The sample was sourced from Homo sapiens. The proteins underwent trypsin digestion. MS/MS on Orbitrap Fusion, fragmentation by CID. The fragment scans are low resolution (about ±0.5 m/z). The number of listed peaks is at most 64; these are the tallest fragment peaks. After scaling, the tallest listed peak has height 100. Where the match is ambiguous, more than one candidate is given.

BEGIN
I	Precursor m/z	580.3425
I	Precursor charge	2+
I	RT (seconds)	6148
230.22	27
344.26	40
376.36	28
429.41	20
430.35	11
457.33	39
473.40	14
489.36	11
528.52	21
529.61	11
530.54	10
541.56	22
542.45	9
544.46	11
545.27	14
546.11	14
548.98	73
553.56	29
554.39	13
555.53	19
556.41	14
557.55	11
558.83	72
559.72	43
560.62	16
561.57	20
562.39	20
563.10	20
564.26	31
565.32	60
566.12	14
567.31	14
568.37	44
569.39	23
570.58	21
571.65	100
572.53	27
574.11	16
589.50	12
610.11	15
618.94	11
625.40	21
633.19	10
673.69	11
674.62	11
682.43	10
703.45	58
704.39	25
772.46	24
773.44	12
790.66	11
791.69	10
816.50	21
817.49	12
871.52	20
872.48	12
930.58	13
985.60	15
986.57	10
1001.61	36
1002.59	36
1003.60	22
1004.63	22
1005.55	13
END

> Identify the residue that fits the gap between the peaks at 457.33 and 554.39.
The spacing of 97.06 matches proline (P), whose residue mass is 97.05.

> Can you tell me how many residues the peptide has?
It contains 8 residues.

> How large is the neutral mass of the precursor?
The calculation (m/z − 1.00728) × 2 returns 1158.670 Da.

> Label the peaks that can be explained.
y6 = 703.45 | y7 = 816.50 | b1 = 344.26 | b2 = 457.33 | b3 = 554.39 | b4 = 625.40 | b5 = 772.46 | b6 = 871.52 | b7 = 985.60 | a2 = 429.41 | precursor-H2O(2+) = 571.65 | y6 M+1 = 704.39 | b5 M+1 = 773.44 | y7 M+1 = 817.49 | b6 M+1 = 872.48 | b7 M+1 = 986.57

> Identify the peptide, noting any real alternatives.
(tmt)-NLPAFVNR, probability 0.99